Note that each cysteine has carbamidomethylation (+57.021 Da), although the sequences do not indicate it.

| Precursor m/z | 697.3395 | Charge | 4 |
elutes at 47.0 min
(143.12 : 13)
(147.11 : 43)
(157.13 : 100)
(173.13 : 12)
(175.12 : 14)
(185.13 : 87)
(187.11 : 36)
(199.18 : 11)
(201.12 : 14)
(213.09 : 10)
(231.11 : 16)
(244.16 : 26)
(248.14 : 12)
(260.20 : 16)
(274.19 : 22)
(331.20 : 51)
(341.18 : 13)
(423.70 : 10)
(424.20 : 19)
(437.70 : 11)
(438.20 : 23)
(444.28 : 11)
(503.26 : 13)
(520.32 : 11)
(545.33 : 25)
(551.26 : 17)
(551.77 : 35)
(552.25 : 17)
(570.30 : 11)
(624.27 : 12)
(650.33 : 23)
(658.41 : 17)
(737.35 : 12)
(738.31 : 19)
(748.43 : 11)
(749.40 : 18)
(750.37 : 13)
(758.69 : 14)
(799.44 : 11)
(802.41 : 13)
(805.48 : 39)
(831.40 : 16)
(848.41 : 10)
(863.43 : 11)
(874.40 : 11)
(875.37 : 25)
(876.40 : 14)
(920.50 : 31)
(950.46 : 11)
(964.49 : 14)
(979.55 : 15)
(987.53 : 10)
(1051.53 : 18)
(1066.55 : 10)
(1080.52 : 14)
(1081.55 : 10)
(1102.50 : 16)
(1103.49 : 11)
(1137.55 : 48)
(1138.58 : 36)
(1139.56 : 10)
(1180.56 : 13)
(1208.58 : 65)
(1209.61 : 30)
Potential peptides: {"QFDHLNHLNPDKFESTDLDM[Oxidation]LIK": "90%"}
Chemical formula: C123H188N32O40S | Calculated monoisotopic mass: 2785.3381 Da | Error: -3.3 ppm | Explained intensity: 26% | Backbone bonds with an ion: 8 of 22 | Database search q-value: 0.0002 | Species: Homo sapiens | Neutral mass: 2785.329 Da
Peaks accounted for:
- 147.11: y1
- 260.20: y2
- 520.32: y4
- 748.43: y6
- 964.49: y8
- 1051.53: y9
- 1180.56: y10
- 503.26: b8²⁺
- 624.27: b5-NH3
- 737.35: b6-H2O
- 738.31: b6-NH3
- 874.40: b7-H2O
- 875.37: b7-NH3
- 437.70: b7-H2O²⁺
- 438.20: b7-NH3²⁺
- 1102.50: b9-NH3
- 551.26: b9-H2O²⁺
- 551.77: b9-NH3²⁺
- 248.14: a2
- 341.18: internal PDK

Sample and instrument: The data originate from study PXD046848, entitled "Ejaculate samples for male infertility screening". Species sampled: Homo sapiens. Conditions of this sample: material: seminal plasma; clinical group: healthy normozoospermic fertile. The protease used was trypsin. Note that the instrument was Q Exactive HF.